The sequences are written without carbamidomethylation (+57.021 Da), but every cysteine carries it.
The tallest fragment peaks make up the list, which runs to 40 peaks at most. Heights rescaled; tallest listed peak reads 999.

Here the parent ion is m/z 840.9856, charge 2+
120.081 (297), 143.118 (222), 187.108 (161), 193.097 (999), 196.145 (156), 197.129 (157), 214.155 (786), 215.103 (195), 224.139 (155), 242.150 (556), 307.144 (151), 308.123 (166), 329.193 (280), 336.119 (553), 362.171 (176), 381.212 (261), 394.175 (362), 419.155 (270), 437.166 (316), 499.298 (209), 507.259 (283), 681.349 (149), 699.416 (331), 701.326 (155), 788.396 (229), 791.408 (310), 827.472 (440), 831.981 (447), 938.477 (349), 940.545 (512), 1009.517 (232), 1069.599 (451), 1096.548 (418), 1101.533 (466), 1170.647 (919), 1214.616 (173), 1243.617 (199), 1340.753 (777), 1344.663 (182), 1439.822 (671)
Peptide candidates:
1. QIVGLTELQSLAVGPR	99%
PTMs: none; Chemical formula: C74H129N21O23; Theoretical neutral mass: 1679.9570 Da; Intensity explained: 41%; Bonds covered: 7 of 15; Organism: Homo sapiens; Order taken from the database: Q1-I2, G4-L5, T6-L8, S10-L11, A12-V13, G14-R16
Explained peaks:
214.155	a2
224.139	b2-H2O
242.150	b2
329.193	y3
381.212	b4-NH3
499.298	y5
699.416	y7
827.472	y8
831.981	parent-H2O^2
1170.647	y11
1340.753	y13
1439.822	y14

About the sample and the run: Organism: Homo sapiens. Sample conditions: run type: fraction series; strain: Hep3B; material: cells; health: hepatocellular carcinoma; method: Q Exactive, data-dependent LC-MS/MS; fraction: fraction 16. Fragmentation was carried out by HCD.